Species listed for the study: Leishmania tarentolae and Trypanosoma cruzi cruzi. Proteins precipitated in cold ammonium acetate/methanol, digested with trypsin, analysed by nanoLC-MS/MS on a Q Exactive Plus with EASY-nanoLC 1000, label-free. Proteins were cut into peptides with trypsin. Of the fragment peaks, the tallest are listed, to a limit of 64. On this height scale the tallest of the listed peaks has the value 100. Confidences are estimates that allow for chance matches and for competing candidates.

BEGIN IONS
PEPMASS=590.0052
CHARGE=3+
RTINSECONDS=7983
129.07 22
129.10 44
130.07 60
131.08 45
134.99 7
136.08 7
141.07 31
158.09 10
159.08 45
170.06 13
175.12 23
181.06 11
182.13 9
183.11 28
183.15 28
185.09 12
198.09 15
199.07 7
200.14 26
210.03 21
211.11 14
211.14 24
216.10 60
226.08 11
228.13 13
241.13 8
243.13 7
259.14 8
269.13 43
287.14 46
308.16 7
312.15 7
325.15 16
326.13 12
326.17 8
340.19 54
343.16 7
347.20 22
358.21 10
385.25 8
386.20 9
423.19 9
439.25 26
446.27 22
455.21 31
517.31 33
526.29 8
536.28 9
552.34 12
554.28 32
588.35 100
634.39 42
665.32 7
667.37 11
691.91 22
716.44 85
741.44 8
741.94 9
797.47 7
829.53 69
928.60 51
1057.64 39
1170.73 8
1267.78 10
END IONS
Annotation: 175.12 -> y1, 347.20 -> y3, 446.27 -> y4, 517.31 -> y5, 588.35 -> y6, 716.44 -> y7, 829.53 -> y8, 928.60 -> y9, 1057.64 -> y10, 1170.73 -> y11, 1267.78 -> y12, 634.39 -> y12(2+), 691.91 -> y13(2+), 741.44 -> y14(2+), 159.08 -> b2, 287.14 -> b3, 386.20 -> b4, 158.09 -> y1-NH3, 141.07 -> b2-H2O, 269.13 -> b3-H2O, 131.08 -> a2, 259.14 -> a3, 358.21 -> a4, 183.15 -> internal PL-CO, 198.09 -> internal SQ-H2O, 200.14 -> internal KA, 211.14 -> internal PL, 216.10 -> internal SQ, 228.13 -> internal QV, 243.13 -> internal LE, 312.15 -> internal VDP, 326.17 -> internal DPL, 340.19 -> internal PLE, 343.16 -> internal QVD, 439.25 -> internal PLEV, 455.21 -> internal DPLE, 552.34 -> internal PLEVL, 741.94 -> y14(2+) iso1
Likeliest peptide: ASQVDPLEVLKAAVATR 99%
Share of listed intensity explained: 74% | Bond coverage: 14 of 16 | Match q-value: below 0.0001 | Protein's organism: Leishmania tarentolae